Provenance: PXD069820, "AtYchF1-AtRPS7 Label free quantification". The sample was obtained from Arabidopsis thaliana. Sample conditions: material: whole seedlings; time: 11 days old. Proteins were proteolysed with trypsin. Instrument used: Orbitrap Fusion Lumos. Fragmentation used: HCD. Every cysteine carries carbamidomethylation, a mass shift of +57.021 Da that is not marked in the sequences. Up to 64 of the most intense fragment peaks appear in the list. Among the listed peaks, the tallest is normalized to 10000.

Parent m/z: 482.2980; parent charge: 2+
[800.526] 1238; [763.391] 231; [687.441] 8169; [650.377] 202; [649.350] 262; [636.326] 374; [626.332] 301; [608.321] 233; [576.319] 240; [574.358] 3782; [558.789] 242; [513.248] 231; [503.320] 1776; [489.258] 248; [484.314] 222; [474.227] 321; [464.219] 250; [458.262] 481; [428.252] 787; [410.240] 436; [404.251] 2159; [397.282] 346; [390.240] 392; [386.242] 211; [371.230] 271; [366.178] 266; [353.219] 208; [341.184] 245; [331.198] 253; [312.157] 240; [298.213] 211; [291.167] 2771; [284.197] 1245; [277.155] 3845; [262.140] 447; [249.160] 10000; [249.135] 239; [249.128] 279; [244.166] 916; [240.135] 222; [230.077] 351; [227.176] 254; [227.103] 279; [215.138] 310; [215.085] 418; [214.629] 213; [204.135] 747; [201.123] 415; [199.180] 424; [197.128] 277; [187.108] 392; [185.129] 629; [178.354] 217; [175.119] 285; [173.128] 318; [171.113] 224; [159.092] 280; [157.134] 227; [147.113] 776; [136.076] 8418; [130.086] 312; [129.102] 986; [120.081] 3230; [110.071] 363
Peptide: YLLAVLSGK [high, 99%]
Modified residues: none
Molecular formula: C46H78N10O12
Share of listed intensity explained: 78%
Backbone bonds with an ion: 8 of 8
Observed mass: 962.581 Da
Order not fixed by the main ion series: none
Marked peaks:
[800.526] 1238 [y8]; [763.391] 231 [?]; [687.441] 8169 [y7]; [650.377] 202 [?]; [649.350] 262 [?]; [636.326] 374 [?]; [626.332] 301 [?]; [608.321] 233 [?]; [576.319] 240 [?]; [574.358] 3782 [y6]; [558.789] 242 [?]; [513.248] 231 [?]; [503.320] 1776 [y5]; [489.258] 248 [?]; [484.314] 222 [?]; [474.227] 321 [?]; [464.219] 250 [?]; [458.262] 481 [?]; [428.252] 787 [?]; [410.240] 436 [?]; [404.251] 2159 [y4]; [397.282] 346 [int(LLAV)]; [390.240] 392 [b3]; [386.242] 211 [y4-18]; [371.230] 271 [int(AVLS)]; [366.178] 266 [?]; [353.219] 208 [?]; [341.184] 245 [?]; [331.198] 253 [?]; [312.157] 240 [?]; [298.213] 211 [int(LLA)]; [291.167] 2771 [y3]; [284.197] 1245 [int(LAV)]; [277.155] 3845 [b2]; [262.140] 447 [?]; [249.160] 10000 [a2]; [249.135] 239 [?]; [249.128] 279 [?]; [244.166] 916 [?]; [240.135] 222 [?]; [230.077] 351 [?]; [227.176] 254 [int(LL)]; [227.103] 279 [?]; [215.138] 310 [?]; [215.085] 418 [?]; [214.629] 213 [?]; [204.135] 747 [y2]; [201.123] 415 [int(LS)]; [199.180] 424 [int(LL-28)]; [197.128] 277 [?]; [187.108] 392 [y2-17]; [185.129] 629 [int(LA)]; [178.354] 217 [?]; [175.119] 285 [?]; [173.128] 318 [int(LS-28)]; [171.113] 224 [int(AV)]; [159.092] 280 [?]; [157.134] 227 [int(LA-28)]; [147.113] 776 [y1]; [136.076] 8418 [Imm-Y]; [130.086] 312 [y1-17]; [129.102] 986 [y1-18]; [120.081] 3230 [?]; [110.071] 363 [?]